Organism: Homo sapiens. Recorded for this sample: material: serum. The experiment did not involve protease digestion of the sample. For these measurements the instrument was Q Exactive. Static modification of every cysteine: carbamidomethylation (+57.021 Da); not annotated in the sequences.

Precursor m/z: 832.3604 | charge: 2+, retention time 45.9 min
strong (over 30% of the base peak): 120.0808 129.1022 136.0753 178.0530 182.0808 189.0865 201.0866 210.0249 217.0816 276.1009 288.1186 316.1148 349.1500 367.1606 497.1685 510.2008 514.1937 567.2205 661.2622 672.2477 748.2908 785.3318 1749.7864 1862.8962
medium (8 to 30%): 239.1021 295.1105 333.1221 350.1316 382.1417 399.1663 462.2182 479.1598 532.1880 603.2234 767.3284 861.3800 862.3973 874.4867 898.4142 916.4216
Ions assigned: y1+ +Y at 182.08 | y2+ +G at 239.10 | y3+ +Q at 367.16 | y4+ +M[Oxidation] at 514.19 | y5+ +F at 661.26 | y6+ +S at 748.29 | y7+ +L at 861.38 | b2+ +SE at 217.08 | b3+ +A at 288.12 | b5+ +ED at 532.19 | b6+ +A at 603.22 | b9+ +SLL at 916.42 | y3-H2O+ at 349.15 | y3-NH3+ at 350.13 | y4-NH3+ at 497.17 | b7-H2O+ at 672.25 | b8-H2O+ at 785.33 | b9-H2O+ at 898.41 | a2+ at 189.09 | internal EA at 201.09 | internal M[Oxidation]Q at 276.10 | internal FM[Oxidation] at 295.11 | internal AED at 316.11 | internal M[Oxidation]QG at 333.12 | internal SFM[Oxidation] at 382.14 | internal SFM[Oxidation]Q at 510.20 | imm F at 120.08 | imm Y at 136.08
Assignment: SEAEDASLLSFM[Oxidation]QGY, probability 99%
Mass error: -1.2 ppm
Explained intensity: 75%
Cleavages seen: 11 of 14
Protein: Apolipoprotein C-III (APOC3, P02656)
Protein positions: 21-35
Species: Homo sapiens
Neutral mass: 1662.706 Da
Residues the ladder does not order: S1-E2, E4-D5, S7-L8